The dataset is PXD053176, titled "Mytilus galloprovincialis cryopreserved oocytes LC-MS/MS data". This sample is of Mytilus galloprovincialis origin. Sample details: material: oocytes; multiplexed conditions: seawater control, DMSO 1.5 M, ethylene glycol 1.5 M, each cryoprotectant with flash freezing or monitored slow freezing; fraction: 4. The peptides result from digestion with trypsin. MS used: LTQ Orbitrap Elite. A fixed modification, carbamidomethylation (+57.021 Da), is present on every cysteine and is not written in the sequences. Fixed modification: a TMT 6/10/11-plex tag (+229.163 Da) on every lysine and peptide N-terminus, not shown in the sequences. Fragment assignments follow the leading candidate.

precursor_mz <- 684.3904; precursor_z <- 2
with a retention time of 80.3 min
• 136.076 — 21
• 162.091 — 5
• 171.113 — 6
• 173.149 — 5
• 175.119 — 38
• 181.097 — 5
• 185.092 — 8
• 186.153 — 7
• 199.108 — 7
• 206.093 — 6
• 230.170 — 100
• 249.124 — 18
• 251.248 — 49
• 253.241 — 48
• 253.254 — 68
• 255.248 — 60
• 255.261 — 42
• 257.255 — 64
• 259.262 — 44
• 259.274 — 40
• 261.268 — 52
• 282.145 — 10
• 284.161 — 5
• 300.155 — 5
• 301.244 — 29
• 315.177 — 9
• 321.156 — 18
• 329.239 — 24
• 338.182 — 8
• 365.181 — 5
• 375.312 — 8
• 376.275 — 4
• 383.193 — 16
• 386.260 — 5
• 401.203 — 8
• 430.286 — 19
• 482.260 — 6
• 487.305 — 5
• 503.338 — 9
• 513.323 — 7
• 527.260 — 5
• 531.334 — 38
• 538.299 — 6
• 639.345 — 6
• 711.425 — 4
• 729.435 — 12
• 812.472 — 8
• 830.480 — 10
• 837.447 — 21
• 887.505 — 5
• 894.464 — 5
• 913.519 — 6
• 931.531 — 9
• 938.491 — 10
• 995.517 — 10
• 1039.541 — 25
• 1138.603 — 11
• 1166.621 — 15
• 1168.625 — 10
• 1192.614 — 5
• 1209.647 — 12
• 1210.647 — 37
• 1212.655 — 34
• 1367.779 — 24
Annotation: 230.170 = tag ion; 175.119 = y1; 531.334 = b3; 301.244 = a1; 1039.541 = y9; 329.239 = b1; 1367.779 = prec; 136.076 = immonium Y; 837.447 = y7; 430.286 = b2; 321.156 = y2-NH3; 729.435 = b5; 938.491 = y8; 282.145 = internal-TTP-H2O; 830.480 = b6; 931.531 = b7; 503.338 = a3; 401.203 = internal-TTPT; 812.472 = b6-H2O; 338.182 = y2; 513.323 = b3-H2O; 538.299 = y4; 639.345 = y5; 913.519 = b7-H2O; 300.155 = internal-TTP; 711.425 = b5-H2O
Match: VTTPTTTVYR 99%
Modifications: only the fixed ones | Monoisotopic mass: 1366.7659 Da | Precursor mass error: +0.2 ppm | Share of listed intensity explained: 39% | Backbone bonds with an ion: 8 of 9 | Species: Mytilus galloprovincialis